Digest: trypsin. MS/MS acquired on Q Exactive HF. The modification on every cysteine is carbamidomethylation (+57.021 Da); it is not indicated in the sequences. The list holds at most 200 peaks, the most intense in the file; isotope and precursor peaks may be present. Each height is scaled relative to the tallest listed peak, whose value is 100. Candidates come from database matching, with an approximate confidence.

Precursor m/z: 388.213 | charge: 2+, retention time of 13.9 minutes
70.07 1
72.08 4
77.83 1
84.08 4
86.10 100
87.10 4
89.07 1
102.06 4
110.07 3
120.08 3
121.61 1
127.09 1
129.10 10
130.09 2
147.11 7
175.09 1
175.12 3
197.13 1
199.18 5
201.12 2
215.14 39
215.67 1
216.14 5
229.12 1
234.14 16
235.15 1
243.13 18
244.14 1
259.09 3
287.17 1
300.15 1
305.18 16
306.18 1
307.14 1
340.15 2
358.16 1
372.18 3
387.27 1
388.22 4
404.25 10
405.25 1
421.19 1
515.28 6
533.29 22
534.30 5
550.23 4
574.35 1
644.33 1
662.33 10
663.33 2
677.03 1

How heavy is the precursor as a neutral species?
774.411 Da, from (m/z − 1.00728) × 2.

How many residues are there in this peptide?
Residue count: 7.

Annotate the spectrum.
m/z 72.08: Imm-V
m/z 84.08: Imm-K-NH3
m/z 86.10: Imm-L/I
m/z 87.10: Imm-L/I M+1
m/z 102.06: Imm-E
m/z 129.10: y1-H2O
m/z 130.09: y1-NH3
m/z 147.11: y1
m/z 201.12: internal EV-CO
m/z 215.14: a2
m/z 229.12: internal EV
m/z 234.14: y2
m/z 235.15: y2 M+1
m/z 243.13: b2
m/z 244.14: b2 M+1
m/z 259.09: internal EE
m/z 287.17: y3-H2O
m/z 300.15: internal EVA
m/z 305.18: y3
m/z 306.18: y3 M+1
m/z 340.15: internal EEV-H2O
m/z 358.16: internal EEV
m/z 372.18: b3
m/z 404.25: y4
m/z 405.25: y4 M+1
m/z 515.28: y5-H2O
m/z 533.29: y5
m/z 534.30: y5 M+1
m/z 644.33: y6-H2O
m/z 662.33: y6

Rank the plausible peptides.
1) LEEVASK (prob. 0.98)

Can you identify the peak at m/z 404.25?
The ion at m/z 404.25 is y4, corresponding to the last 4 residues (VASK), charge 1+.